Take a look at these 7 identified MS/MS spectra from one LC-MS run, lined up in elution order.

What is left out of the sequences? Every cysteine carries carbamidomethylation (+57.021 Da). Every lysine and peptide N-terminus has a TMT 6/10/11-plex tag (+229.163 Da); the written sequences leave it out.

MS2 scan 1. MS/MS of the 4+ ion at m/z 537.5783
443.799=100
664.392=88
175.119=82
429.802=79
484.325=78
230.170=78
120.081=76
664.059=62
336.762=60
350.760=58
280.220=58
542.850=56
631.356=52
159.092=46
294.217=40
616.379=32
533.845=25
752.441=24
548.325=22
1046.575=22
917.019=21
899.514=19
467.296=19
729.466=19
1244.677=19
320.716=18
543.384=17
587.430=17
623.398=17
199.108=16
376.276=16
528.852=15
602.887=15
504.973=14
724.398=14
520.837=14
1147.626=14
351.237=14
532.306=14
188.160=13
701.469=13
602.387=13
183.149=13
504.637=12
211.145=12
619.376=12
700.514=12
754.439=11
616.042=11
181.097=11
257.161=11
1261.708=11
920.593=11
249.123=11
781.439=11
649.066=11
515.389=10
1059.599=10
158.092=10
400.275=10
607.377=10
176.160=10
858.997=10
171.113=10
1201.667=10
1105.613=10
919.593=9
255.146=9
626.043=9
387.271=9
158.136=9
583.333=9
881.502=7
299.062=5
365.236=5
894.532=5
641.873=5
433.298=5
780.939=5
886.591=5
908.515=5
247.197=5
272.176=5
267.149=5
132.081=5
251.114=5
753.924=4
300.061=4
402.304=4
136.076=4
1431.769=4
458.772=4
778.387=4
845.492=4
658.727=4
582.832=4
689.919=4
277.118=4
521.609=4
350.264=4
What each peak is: 175.119 (y1), 387.271 (y3), 484.325 (y4), 320.716 (y5(2+)), 257.161 (y6(3+)), 458.772 (y7(2+)), 532.306 (y8(2+)), 582.832 (y9(2+)), 1261.708 (y10), 631.356 (y10(2+)), 724.398 (y11(2+)), 780.939 (y12(2+)), 587.430 (b1), 294.217 (b1(2+)), 700.514 (b2), 350.760 (b2(2+)), 886.591 (b3), 443.799 (b3(2+)), 542.850 (b5(2+)), 616.379 (b6(2+)), 689.919 (b7(2+)), 754.439 (b8(2+)), 158.092 (y1-NH3), 467.296 (y4-NH3), 623.398 (y5-NH3), 752.441 (y6-NH3), 899.514 (y7-NH3), 1046.575 (y8-NH3), 1147.626 (y9-NH3), 1244.677 (y10-NH3), 533.845 (b5-H2O(2+)), 607.377 (b6-H2O(2+)), 171.113 (int PT-CO), 181.097 (int PT-H2O), 183.149 (int PL-CO), 199.108 (int PT), 211.145 (int PL), 249.123 (int TF), 277.118 (int FE), 778.387 (int PTFFER), 120.081 (imm F), 159.092 (imm W), 230.170 (cleaved tag)
Rank 1: KLWPTFFERPLVR
Est. probability: 0.99
Modified residues: only the fixed ones | Intensity explained: 57% | Measured neutral mass: 2146.284 Da

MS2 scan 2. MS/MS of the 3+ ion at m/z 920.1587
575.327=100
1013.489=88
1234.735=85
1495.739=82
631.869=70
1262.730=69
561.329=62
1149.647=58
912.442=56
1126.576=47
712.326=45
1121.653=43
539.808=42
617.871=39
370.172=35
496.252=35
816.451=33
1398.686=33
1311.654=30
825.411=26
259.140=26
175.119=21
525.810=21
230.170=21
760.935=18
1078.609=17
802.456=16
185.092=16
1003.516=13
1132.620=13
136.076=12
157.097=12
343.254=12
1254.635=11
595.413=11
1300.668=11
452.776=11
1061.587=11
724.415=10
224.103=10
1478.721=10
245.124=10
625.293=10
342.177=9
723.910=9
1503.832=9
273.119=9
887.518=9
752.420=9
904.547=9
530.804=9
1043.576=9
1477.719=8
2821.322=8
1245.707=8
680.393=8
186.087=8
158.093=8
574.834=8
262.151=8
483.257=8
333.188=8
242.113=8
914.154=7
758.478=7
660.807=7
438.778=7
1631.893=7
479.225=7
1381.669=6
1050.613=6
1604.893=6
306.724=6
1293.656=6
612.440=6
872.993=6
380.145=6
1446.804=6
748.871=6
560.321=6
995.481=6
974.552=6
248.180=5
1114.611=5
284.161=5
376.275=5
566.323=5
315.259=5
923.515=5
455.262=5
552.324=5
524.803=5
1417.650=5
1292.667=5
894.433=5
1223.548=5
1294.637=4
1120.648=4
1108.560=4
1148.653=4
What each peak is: 175.119 (y1), 262.151 (y2), 333.188 (y3), 496.252 (y4), 625.293 (y5), 712.326 (y6), 825.411 (y7), 912.442 (y8), 1013.489 (y9), 1126.576 (y10), 1254.635 (y11), 1311.654 (y12), 1398.686 (y13), 1495.739 (y14), 343.254 (b1), 612.440 (b3), 306.724 (b3(2+)), 904.547 (b5), 452.776 (b5(2+)), 1078.609 (b7), 539.808 (b7(2+)), 1149.647 (b8), 575.327 (b8(2+)), 1262.730 (b9), 631.869 (b9(2+)), 680.393 (b10(2+)), 1446.804 (b11), 723.910 (b11(2+)), 1503.832 (b12), 752.420 (b12(2+)), 1631.893 (b13), 816.451 (b13(2+)), 872.993 (b14(2+)), 923.515 (b15(2+)), 158.093 (y1-NH3), 245.124 (y2-NH3), 479.225 (y4-NH3), 894.433 (y8-H2O), 995.481 (y9-H2O), 1108.560 (y10-H2O), 1294.637 (y12-NH3), 1381.669 (y13-NH3), 1477.719 (y14-H2O), 1478.721 (y14-NH3), 595.413 (b3-NH3), 758.478 (b4-NH3), 887.518 (b5-NH3), 974.552 (b6-NH3), 1061.587 (b7-NH3), 530.804 (b7-H2O(2+)), 1132.620 (b8-NH3), 566.323 (b8-H2O(2+)), 1245.707 (b9-NH3), 315.259 (a1), 1050.613 (a7), 1121.653 (a8), 1234.735 (a9), 914.154 (prec-NH3(3+)), 157.097 (int PS-CO), 185.092 (int PS), 186.087 (int GQ), 224.103 (int PSG-H2O), 242.113 (int PSG), 273.119 (int SGQ), 370.172 (int PSGQ), 380.145 (int YES), 483.257 (int PSGQL), 136.076 (imm Y), 230.170 (cleaved tag), 724.415 (b11(2+) iso1)
Rank 1: LLRYESSALPSGQLTSLSEYASR isolated at M+1
Est. probability: 0.99
Modified residues: only the fixed ones | Intensity explained: 81% | Measured neutral mass: 2757.454 Da (M+1 peak)

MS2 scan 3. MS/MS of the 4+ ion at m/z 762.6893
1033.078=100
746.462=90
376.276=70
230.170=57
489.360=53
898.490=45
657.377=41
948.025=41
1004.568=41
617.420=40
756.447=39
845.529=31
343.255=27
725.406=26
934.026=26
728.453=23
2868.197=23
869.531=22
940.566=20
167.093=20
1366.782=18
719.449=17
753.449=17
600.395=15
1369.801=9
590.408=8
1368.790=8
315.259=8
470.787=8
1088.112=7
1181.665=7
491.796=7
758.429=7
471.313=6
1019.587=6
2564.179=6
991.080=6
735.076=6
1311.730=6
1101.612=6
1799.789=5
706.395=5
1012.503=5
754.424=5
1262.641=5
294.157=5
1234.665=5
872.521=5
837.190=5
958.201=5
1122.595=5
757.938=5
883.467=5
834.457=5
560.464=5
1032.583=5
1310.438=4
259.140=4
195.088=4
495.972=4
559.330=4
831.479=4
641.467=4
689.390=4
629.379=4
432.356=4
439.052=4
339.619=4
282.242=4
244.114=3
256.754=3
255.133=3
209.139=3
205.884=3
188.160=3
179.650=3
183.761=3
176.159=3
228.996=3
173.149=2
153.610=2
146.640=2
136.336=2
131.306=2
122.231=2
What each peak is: 376.276 (y1), 489.360 (y2), 617.420 (y3), 746.462 (y4), 845.529 (y5), 491.796 (y6(2+)), 343.255 (b1), 471.313 (b2), 657.377 (b4), 756.447 (b5), 869.531 (b6), 940.566 (b7), 1311.730 (b10), 834.457 (b13(2+)), 898.490 (b14(2+)), 948.025 (b15(2+)), 1004.568 (b16(2+)), 1033.078 (b17(2+)), 1101.612 (b18(2+)), 600.395 (y3-NH3), 728.453 (y4-H2O), 315.259 (a1), 629.379 (a4), 757.938 (prec-H2O(4+)), 167.093 (int GH-CO), 195.088 (int GH), 294.157 (int GHV), 230.170 (cleaved tag)
Rank 1: LQGEVLALEEERAQVLGHVEQLK isolated at M+1
Est. probability: 0.99
Modified residues: only the fixed ones | Intensity explained: 70% | Measured neutral mass: 3046.728 Da (M+1 peak)

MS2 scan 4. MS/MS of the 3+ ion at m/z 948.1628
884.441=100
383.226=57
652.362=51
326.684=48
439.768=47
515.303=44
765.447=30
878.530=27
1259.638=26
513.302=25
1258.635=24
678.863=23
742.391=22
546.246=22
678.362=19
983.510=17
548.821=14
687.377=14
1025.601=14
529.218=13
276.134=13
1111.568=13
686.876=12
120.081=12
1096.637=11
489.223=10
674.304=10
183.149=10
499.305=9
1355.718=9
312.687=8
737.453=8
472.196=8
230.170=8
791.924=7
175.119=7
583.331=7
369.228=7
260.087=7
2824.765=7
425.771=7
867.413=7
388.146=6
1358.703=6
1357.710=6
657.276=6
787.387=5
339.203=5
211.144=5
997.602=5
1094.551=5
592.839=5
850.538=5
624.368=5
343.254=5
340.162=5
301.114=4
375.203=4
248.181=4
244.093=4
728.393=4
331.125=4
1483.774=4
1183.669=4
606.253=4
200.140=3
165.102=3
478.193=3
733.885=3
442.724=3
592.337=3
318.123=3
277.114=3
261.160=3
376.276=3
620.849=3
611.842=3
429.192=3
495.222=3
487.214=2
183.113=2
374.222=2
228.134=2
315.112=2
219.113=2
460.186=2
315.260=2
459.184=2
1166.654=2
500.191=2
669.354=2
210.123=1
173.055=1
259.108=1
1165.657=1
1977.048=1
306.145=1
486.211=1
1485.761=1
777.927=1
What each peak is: 175.119 (y1), 489.223 (y4), 546.246 (y5), 674.304 (y6), 787.387 (y7), 884.441 (y8), 442.724 (y8(2+)), 983.510 (y9), 1111.568 (y10), 1258.635 (y11), 1357.710 (y12), 1485.761 (y13), 343.254 (b1), 515.303 (b3), 652.362 (b4), 326.684 (b4(2+)), 765.447 (b5), 383.226 (b5(2+)), 878.530 (b6), 439.768 (b6(2+)), 1025.601 (b7), 513.302 (b7(2+)), 1096.637 (b8), 548.821 (b8(2+)), 1183.669 (b9), 592.337 (b9(2+)), 620.849 (b10(2+)), 1355.718 (b11), 678.362 (b11(2+)), 1483.774 (b12), 742.391 (b12(2+)), 791.924 (b13(2+)), 318.123 (y2-NH3), 472.196 (y4-NH3), 529.218 (y5-NH3), 657.276 (y6-NH3), 867.413 (y8-NH3), 1094.551 (y10-NH3), 374.222 (b5-H2O(2+)), 1165.657 (b9-H2O), 583.331 (b9-H2O(2+)), 611.842 (b10-H2O(2+)), 669.354 (b11-H2O(2+)), 315.260 (a1), 624.368 (a4), 737.453 (a5), 850.538 (a6), 997.602 (a7), 173.055 (int GD), 183.149 (int PI-CO), 200.140 (int QV-CO), 211.144 (int PI), 219.113 (int FA), 228.134 (int QV), 244.093 (int DQ), 260.087 (int SGD), 261.160 (int LF), 276.134 (int FQ), 301.114 (int GDQ), 306.145 (int FAS), 315.112 (int PGC), 331.125 (int ASGD), 339.203 (int PIQ), 340.162 (int QGPG), 375.203 (int QVF), 388.146 (int SGDQ), 120.081 (imm F), 230.170 (cleaved tag), 592.839 (b9(2+) iso1), 678.863 (b11(2+) iso1), 1166.654 (b9-H2O iso1), 1259.638 (y11 iso1), 1358.703 (y12 iso1)
Rank 1: LGDHLLFASGDQVFQVPIQGPGCR isolated at M+2
Est. probability: 0.99
Modified residues: only the fixed ones | Intensity explained: 89% | Measured neutral mass: 2841.467 Da (M+2 peak)

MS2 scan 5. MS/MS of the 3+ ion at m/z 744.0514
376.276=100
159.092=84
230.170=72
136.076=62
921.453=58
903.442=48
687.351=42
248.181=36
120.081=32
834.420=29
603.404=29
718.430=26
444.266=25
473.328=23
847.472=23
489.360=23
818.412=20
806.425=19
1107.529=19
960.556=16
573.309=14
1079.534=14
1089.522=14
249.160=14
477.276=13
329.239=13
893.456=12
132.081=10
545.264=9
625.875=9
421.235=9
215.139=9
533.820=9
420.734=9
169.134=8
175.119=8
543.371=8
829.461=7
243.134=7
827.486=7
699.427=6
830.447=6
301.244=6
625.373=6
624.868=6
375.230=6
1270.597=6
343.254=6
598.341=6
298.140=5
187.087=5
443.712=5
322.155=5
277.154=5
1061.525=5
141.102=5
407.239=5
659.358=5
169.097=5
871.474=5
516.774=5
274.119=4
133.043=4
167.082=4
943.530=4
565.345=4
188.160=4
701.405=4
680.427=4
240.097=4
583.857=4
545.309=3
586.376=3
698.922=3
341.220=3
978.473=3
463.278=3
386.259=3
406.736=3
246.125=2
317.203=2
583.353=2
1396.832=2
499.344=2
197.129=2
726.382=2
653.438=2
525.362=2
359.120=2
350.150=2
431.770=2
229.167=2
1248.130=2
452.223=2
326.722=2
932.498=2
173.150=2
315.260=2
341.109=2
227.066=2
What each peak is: 376.276 (y1), 489.360 (y2), 603.404 (y3), 718.430 (y4), 847.472 (y5), 960.556 (y6), 329.239 (b1), 444.266 (b2), 573.309 (b3), 687.351 (b4), 834.420 (b5), 921.453 (b6), 1107.529 (b7), 1270.597 (b8), 586.376 (y3-NH3), 701.405 (y4-NH3), 829.461 (y5-H2O), 830.447 (y5-NH3), 943.530 (y6-NH3), 903.442 (b6-H2O), 1089.522 (b7-H2O), 301.244 (a1), 545.309 (a3), 659.358 (a4), 806.425 (a5), 893.456 (a6), 1079.534 (a7), 215.139 (int LE-CO), 243.134 (int LE), 246.125 (int SW-CO), 249.160 (int YL-CO), 274.119 (int SW), 277.154 (int YL), 322.155 (int WY-CO), 341.109 (int DEN-H2O), 350.150 (int WY), 359.120 (int DEN), 120.081 (imm F), 136.076 (imm Y), 159.092 (imm W), 230.170 (cleaved tag)
Rank 1: VDENFSWYLEDNIK
Est. probability: 0.99
Modified residues: only the fixed ones | Intensity explained: 72% | Measured neutral mass: 2229.132 Da

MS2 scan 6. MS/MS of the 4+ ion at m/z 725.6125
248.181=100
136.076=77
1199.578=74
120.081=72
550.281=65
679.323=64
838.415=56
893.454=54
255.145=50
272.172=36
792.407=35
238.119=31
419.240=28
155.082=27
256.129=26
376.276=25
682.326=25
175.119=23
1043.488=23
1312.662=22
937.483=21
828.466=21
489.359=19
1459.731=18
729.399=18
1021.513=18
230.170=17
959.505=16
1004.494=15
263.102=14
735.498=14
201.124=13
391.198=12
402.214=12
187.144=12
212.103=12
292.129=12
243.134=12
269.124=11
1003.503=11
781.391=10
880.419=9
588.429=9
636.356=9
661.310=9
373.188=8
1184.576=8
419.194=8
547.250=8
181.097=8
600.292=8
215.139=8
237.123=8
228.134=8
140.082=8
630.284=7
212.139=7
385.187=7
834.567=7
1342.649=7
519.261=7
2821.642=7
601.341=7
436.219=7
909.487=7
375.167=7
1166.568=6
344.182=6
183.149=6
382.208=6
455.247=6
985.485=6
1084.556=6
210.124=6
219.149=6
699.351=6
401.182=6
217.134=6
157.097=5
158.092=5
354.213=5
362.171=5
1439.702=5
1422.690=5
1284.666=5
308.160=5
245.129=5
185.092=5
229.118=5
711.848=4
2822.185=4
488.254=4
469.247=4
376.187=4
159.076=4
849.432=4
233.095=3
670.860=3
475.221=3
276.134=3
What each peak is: 175.119 (y1), 272.172 (y2), 419.240 (y3), 210.124 (y3(2+)), 550.281 (y4), 679.323 (y5), 792.407 (y6), 893.454 (y7), 1021.513 (y8), 1184.576 (y9), 1342.649 (y11), 1439.702 (y12), 636.356 (b4), 838.415 (b6), 937.483 (b7), 1084.556 (b8), 1199.578 (b9), 1312.662 (b10), 1459.731 (b11), 158.092 (y1-NH3), 255.145 (y2-NH3), 402.214 (y3-NH3), 661.310 (y5-H2O), 1003.503 (y8-H2O), 1004.494 (y8-NH3), 1166.568 (y9-H2O), 909.487 (a7), 1284.666 (a10), 155.082 (int PG), 159.076 (int GT), 187.144 (int TL-CO), 201.124 (int DI-CO), 215.139 (int TL), 217.134 (int FP-CO), 229.118 (int DI), 238.119 (int PGT-H2O), 243.134 (int LE), 245.129 (int FP), 256.129 (int PGT), 263.102 (int FD), 292.129 (int YQ), 344.182 (int TLE), 362.171 (int DVF), 376.187 (int FDI), 419.194 (int PGTY), 475.221 (int TLEM), 547.250 (int PGTYQ), 120.081 (imm F), 136.076 (imm Y), 230.170 (cleaved tag)
Rank 1: GVYSSDVFDIFPGTYQTLEMFPR isolated at M+1
Est. probability: 0.99
Modified residues: only the fixed ones | Intensity explained: 66% | Measured neutral mass: 2898.421 Da (M+1 peak)

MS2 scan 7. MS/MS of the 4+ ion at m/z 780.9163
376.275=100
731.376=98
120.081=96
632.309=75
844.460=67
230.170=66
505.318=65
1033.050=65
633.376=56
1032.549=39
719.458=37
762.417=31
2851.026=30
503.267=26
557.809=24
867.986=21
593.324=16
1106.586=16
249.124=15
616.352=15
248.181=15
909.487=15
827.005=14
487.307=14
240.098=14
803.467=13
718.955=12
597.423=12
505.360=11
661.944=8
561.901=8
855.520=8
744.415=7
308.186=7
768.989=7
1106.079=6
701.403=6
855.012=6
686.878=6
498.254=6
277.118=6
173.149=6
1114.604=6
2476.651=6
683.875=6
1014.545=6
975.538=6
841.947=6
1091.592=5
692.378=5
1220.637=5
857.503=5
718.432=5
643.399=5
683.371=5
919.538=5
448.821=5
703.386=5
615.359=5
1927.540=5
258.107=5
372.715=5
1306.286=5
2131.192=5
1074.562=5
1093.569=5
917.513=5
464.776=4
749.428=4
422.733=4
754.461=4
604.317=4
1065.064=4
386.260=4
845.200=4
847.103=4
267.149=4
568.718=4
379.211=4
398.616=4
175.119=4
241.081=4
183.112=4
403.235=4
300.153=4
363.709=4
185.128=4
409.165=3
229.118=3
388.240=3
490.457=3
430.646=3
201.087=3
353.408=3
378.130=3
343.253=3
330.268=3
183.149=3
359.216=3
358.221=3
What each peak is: 376.275 (y1), 505.318 (y2), 633.376 (y3), 762.417 (y4), 909.487 (y5), 1014.545 (y13(2+)), 1065.064 (y14(2+)), 388.240 (b2), 503.267 (b3), 632.309 (b4), 731.376 (b5), 844.460 (b6), 803.467 (b11(2+)), 867.986 (b12(2+)), 917.513 (b13(2+)), 1032.549 (b15(2+)), 1106.079 (b16(2+)), 487.307 (y2-H2O), 615.359 (y3-H2O), 616.352 (y3-NH3), 308.186 (y3-H2O(2+)), 744.415 (y4-H2O), 1074.562 (b8-H2O), 604.317 (a4), 703.386 (a5), 229.118 (int EV), 240.098 (int EQ-H2O), 249.124 (int FT), 258.107 (int EQ), 277.118 (int FE), 378.130 (int DDF), 643.399 (int GVKE), 701.403 (int KEVD), 120.081 (imm F), 230.170 (cleaved tag), 1033.050 (b15(2+) iso1), 1106.586 (b16(2+) iso1)
Rank 1: SADEVLFTGVKEVDDFFEQEK isolated at M+1
Est. probability: 0.99
Modified residues: only the fixed ones | Intensity explained: 70% | Measured neutral mass: 3119.636 Da (M+1 peak)

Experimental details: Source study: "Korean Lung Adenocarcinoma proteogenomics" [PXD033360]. Organism: Homo sapiens. The sample: material: lung tissue; clinical group: never-smoker lung adenocarcinoma without EGFR or ALK alteration; extract: tryptic peptides, high-pH reversed-phase fraction, global proteome; fraction: 11. The proteins were cleaved with trypsin. Peptides were fragmented with HCD and the spectra were recorded on Q Exactive.